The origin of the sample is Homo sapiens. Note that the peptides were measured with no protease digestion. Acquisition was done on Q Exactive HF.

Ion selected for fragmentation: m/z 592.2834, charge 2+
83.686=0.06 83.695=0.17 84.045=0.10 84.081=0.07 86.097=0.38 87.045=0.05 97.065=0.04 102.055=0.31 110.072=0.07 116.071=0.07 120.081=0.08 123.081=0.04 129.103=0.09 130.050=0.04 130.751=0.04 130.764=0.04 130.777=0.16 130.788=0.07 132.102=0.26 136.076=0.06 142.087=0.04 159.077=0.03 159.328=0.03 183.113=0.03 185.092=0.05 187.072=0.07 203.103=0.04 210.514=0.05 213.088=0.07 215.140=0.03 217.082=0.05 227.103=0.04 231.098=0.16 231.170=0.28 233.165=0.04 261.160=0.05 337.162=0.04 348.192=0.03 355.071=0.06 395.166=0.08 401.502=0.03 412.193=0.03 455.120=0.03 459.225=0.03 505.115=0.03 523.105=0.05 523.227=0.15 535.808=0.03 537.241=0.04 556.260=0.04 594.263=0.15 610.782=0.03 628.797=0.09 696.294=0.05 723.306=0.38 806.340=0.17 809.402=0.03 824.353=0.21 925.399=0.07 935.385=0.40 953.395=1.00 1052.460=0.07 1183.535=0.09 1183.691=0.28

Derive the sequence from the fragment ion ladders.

With a charge of 2+, the precursor at m/z 592.2834 amounts to 1182.552 Da as a neutral molecule.

From a start of one proton (1.007), the b ions read from the N-terminal end:
b? 187.072: +186.065 = perhaps W, or A + D, or E + G (order unknown)
b? 395.166: +208.094 = perhaps A + H (order unknown)
b? 523.227: +128.061 = Q
b? 594.263: +71.036 = A
b? 723.306: +129.043 = E
b? 824.353: +101.047 = T
b? 953.395: +129.042 = E
b? 1052.460: +99.065 = V
Step from the final b ion to the whole peptide (MH+ - H2O): 113.09 = L/I

These steps get as far as <186.065><208.094>QAETEVL, leaving the gaps open. L = Leu or Ile.

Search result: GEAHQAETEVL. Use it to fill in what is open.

186.065 Da is GE, whose residues add up to 186.064.
208.094 Da is AH, whose residues add up to 208.096.
Peptide mass: 1182.552 Da (calculated).

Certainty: firm
Matched peaks: b9 = 953.395, b9-H2O = 935.385, imm. L/I = 86.097, b7 = 723.306, imm. E = 102.055, y2 = 231.170, y1 = 132.102, b8 = 824.353, b8-H2O = 806.340, int(ET) = 231.098, b5 = 523.227, b6 = 594.263, imm. E-H2O = 84.045, b4 = 395.166, int(ET-H2O) = 213.088, a9 = 925.399, imm. H = 110.072, b2 = 187.072, b10 = 1052.460, int(AHQ) = 337.162, int(ET-CO) = 203.103, a2 = 159.077